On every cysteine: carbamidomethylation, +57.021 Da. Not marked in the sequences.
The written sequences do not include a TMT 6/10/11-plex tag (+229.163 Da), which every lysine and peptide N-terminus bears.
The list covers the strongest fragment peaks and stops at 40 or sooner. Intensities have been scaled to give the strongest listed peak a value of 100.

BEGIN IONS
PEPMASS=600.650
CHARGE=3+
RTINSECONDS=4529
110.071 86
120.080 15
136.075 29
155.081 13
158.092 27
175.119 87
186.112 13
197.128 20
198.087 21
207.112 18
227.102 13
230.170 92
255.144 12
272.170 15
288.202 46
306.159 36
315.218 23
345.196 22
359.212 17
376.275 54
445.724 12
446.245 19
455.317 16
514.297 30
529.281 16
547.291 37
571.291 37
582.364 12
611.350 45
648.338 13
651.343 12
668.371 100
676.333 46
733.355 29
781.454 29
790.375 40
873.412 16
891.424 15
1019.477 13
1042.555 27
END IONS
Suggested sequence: DTTEGGTQIGPPEIR
Probability: 0.99
Other possibilities: n/a
Modified residues: only the fixed ones
Matched intensity: 62%
Bonds covered: 13 of 14
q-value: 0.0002
From protein: Protein AHNAK2 (AHNAK2, Q8IVF2)
Explained peaks: 668.37 (y6), 230.17 (tag ion), 175.12 (y1), 676.33 (b4), 288.20 (y2), 611.35 (y5), 790.38 (b6), 547.29 (b3), 514.30 (y4), 733.36 (b5), 781.45 (y7), 158.09 (y1-17), 345.20 (b1), 446.25 (b2), 873.41 (b7-18), 529.28 (b3-18), 891.42 (b7), 155.08 (internal-GP), 1019.48 (b8), 648.34 (a4), 227.10 (internal-PE), 651.34 (y6-17)

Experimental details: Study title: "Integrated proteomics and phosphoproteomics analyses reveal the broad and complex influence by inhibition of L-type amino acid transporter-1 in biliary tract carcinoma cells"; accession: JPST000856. Species sampled: Homo sapiens. Sample details: strain: KKU-100; material: biliary tract cancer cells; extract: whole proteome. Digested with trypsin. MS/MS acquired on Q Exactive.